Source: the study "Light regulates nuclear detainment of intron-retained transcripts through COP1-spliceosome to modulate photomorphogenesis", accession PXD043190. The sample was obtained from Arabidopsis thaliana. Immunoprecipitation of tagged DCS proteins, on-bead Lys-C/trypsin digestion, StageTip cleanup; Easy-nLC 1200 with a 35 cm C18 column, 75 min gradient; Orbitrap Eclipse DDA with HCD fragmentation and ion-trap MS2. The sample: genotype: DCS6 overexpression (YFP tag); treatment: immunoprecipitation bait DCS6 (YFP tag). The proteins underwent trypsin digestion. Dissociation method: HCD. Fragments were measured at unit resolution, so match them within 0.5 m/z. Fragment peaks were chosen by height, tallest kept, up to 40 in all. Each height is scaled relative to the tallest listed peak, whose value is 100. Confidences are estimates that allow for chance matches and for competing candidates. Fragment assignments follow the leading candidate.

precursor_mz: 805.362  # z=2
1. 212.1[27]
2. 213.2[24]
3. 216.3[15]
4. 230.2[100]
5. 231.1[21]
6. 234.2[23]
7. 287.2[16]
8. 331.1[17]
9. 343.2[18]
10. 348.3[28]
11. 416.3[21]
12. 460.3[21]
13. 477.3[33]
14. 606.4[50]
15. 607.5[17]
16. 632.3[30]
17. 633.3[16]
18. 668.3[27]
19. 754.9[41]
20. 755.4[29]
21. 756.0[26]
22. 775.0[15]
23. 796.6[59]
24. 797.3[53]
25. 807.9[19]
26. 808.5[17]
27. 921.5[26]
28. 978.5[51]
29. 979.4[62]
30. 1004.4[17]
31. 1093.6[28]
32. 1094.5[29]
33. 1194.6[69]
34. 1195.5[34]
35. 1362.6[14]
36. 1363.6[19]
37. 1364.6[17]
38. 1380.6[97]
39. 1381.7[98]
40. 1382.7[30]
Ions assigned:
212.1,b2-H2O+
216.3,y2-H2O+
230.2,b2+
234.2,y2+
287.2,b3+
348.3,y3+
416.3,b4+
460.3,y4-NH3+
477.3,y4+
606.4,y5+
607.5,y5+ iso1
632.3,b6+
633.3,b6+ iso1
754.9,y14++
796.6,prec-H2O++
797.3,prec-NH3++
921.5,y8+
978.5,y9+
1004.4,b10+
1093.6,y10+
1194.6,y11+
1195.5,y11+ iso1
1362.6,y13-H2O+
1363.6,y13-NH3+
1364.6,y13-NH3+ iso1
1380.6,y13+
1381.7,y13+ iso1
Interpretation: TKGETDGDTVEENSK
Est. probability: 99%
Modifications: none | Theoretical neutral mass: 1608.7115 Da | Intensity explained: 75% | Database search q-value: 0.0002 | Residues whose order the peaks leave open: D8-V10, S14-K15